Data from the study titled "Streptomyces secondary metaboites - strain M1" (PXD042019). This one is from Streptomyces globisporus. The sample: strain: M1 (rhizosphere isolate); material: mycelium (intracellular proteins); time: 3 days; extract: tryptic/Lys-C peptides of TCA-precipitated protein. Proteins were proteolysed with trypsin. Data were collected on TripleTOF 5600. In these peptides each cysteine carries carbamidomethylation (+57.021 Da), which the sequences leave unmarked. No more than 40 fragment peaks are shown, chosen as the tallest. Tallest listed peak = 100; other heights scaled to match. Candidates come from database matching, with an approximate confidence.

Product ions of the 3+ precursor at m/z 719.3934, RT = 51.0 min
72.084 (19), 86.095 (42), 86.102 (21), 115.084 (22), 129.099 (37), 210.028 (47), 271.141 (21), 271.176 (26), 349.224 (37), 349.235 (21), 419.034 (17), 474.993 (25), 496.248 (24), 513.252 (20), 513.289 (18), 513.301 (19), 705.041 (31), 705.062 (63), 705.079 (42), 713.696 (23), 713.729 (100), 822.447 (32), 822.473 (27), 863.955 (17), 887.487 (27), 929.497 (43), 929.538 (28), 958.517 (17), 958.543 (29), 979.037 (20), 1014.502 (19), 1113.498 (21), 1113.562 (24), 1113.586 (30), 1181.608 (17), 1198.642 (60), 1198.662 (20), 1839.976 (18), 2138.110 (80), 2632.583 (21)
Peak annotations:
- 86.095: Imm-L/I
- 271.141: int AQA
- 271.176: y2-NH3
- 496.248: b4-NH3
- 713.729: parent-NH3^3
- 822.447: y15^2
- 887.487: y8
- 929.497: y17^2
- 958.543: y9
- 979.037: y18^2
- 1181.608: b10-NH3
- 1198.642: b10
- 1839.976: y17-H2O
Hits:
1. (carb)-RVVDLIRGMDATEAQAVLR (35%)
Neutral mass: 2155.158 Da